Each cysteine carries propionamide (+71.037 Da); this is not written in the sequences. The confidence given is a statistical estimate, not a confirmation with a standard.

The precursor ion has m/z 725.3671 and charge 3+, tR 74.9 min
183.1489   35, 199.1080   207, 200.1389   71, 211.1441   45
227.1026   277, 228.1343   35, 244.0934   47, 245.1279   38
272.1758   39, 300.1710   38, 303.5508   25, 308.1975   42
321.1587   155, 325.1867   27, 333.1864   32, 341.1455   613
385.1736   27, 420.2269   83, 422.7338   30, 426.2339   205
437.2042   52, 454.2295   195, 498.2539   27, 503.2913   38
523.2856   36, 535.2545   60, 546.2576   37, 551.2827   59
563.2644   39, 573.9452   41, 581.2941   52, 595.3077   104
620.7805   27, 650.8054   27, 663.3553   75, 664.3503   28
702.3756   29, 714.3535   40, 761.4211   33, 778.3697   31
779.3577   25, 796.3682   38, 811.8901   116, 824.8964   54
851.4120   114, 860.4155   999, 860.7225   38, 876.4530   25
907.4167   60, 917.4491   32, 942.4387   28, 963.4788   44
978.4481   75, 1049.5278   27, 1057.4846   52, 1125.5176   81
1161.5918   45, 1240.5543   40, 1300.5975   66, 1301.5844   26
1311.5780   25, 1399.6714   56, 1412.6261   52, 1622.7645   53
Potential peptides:
* LWPFVSDPAPTSSSQAAVSAR [probable]
PTMs: none
Elemental formula: C97H148N26O31
Theoretical neutral mass: 2173.0804 Da
Error: -0.4 ppm
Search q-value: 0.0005
Source protein: Syntaxin-binding protein 1 (STXBP2, F1MHC2)
Species: Bos taurus
Residues the ladder does not order: L1-W2, P3-A9, P10-T11, Q15-A16, A17-V18, S19-R21
Peaks accounted for:
a2: 272.18
b2: 300.17
y3: 333.19
y5: 503.29
y12++: 581.29
y7: 702.38
y15-NH3++: 714.35
y9: 876.45
y10: 963.48
y12: 1161.59

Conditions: Sample from Bos taurus. Experimental condition: strain: German Holstein; material: kidney cortex and medulla; medium: total mixed ration, 15% crude protein. The proteins underwent trypsin digestion. MS instrument: Q Exactive HF.